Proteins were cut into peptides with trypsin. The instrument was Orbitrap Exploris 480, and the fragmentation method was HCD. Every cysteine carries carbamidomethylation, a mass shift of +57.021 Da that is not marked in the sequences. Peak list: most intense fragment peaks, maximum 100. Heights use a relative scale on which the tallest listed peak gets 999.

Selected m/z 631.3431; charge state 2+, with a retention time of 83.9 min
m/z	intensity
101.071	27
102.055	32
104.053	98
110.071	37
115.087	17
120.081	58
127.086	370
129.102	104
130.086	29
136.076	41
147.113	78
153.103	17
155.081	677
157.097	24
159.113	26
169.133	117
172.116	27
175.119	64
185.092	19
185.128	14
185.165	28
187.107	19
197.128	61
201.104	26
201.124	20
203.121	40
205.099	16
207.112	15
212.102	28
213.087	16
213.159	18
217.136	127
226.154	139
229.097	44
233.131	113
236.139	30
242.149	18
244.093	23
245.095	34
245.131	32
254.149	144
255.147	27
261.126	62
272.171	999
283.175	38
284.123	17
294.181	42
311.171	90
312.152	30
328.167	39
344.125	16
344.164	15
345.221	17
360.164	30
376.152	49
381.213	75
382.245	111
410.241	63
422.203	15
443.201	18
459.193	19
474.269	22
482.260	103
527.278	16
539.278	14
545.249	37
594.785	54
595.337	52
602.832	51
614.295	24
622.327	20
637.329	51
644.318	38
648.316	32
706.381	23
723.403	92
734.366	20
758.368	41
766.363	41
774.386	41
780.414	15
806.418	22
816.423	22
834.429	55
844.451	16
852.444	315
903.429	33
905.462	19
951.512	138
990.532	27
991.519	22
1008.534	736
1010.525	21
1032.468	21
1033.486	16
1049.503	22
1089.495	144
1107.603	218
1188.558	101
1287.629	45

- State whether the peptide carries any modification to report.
  No modifications to list.

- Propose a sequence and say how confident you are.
  GPVGVEQLTSFK (0.99)

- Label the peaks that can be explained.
  101.07: Q immonium
102.06: E immonium
120.08: F immonium
127.09: a2
129.10: y1-H2O
130.09: y1-NH3
147.11: y1
155.08: b2
157.10: internal-VG
169.13: internal-PV-CO
197.13: internal-PV
226.15: a3
236.14: b3-H2O
242.15: internal-QL
254.15: b3
283.18: a4
294.18: y2
311.17: b4
381.21: y3
382.25: a5
410.24: b5
482.26: y4
539.28: b6
602.83: y11 2+
706.38: y6-NH3
723.40: y6
834.43: y7-H2O
852.44: y7
951.51: y8
990.53: y9-H2O
1008.53: y9
1107.60: y10
Looks chimeric with: M[Oxidation]LDPMVVGEEHYEVAR (3+), giving y1 175.12, b2 261.13, y3 345.22, b3 376.15, y4 474.27, y5 637.33, y6 774.39, y7 903.43, y8 1032.47, y9 1089.50, y10 1188.56, y11 1287.63